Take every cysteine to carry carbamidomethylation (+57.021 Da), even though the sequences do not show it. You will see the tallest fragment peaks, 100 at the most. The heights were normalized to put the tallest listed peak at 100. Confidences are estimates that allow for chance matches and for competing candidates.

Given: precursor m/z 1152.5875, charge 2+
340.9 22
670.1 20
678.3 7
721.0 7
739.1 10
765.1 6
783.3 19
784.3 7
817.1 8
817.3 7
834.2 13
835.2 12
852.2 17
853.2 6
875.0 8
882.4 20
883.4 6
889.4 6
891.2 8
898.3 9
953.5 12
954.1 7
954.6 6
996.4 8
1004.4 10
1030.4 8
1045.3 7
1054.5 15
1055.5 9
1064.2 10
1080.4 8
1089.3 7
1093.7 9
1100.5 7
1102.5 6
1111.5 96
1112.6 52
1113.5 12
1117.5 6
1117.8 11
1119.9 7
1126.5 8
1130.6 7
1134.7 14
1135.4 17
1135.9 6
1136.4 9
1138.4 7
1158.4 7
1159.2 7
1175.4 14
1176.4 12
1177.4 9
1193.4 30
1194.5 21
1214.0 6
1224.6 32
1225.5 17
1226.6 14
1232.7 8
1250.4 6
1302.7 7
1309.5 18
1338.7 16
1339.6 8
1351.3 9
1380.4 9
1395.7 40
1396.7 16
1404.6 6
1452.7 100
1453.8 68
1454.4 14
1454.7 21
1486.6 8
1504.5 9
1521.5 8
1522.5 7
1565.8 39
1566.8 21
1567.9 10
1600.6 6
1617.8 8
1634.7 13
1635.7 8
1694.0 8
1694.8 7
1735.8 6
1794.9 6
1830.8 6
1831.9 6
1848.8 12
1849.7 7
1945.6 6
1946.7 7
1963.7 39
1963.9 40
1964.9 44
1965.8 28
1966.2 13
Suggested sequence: SSGYDTQLGGNIGTAVLTLDPPK [99%]
Calculated mass: 2303.1645 Da
Explained intensity: 62%
Cleavages seen: 15 of 22
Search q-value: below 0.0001
Observed mass: 2303.160 Da
Residues whose order the peaks leave open: S1-D5, T6-Q7, P21-K23
What each peak is:
670.1  y6 or y13^2
739.1  b7
783.3  y7
784.3  y7+i
834.2  b8-H2O
852.2  b8
853.2  b8+i
882.4  y8
883.4  y8+i
891.2  b9-H2O
953.5  y9
1054.5  y10
1055.5  y10+i
1080.4  b11
1111.5  y11
1112.6  y11+i
1175.4  b12-H2O
1193.4  b12
1194.5  b12+i
1224.6  y12
1225.5  y12+i
1250.4  b13
1338.7  y13
1339.6  y13+i
1395.7  y14
1396.7  y14+i
1404.6  b15-H2O
1452.7  y15
1453.8  y15+i
1504.5  b16-NH3
1521.5  b16
1522.5  b16+i
1565.8  y16
1566.8  y16+i
1617.8  b17-NH3
1634.7  b17
1635.7  b17+i
1735.8  b18
1794.9  y18
1830.8  b19-H2O
1848.8  b19
1849.7  b19+i
1963.9  b20
1964.9  b20+i

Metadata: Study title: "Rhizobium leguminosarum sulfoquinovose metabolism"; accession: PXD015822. Species sampled: Rhizobium cf. leguminosarum. Experimental condition: material: whole cell lysate; treatment: sulfoquinovose. Proteolysis was carried out with trypsin. Acquisition details: instrument LTQ Orbitrap Elite, fragmentation CID. Fragments were measured at unit resolution, so match them within 0.5 m/z.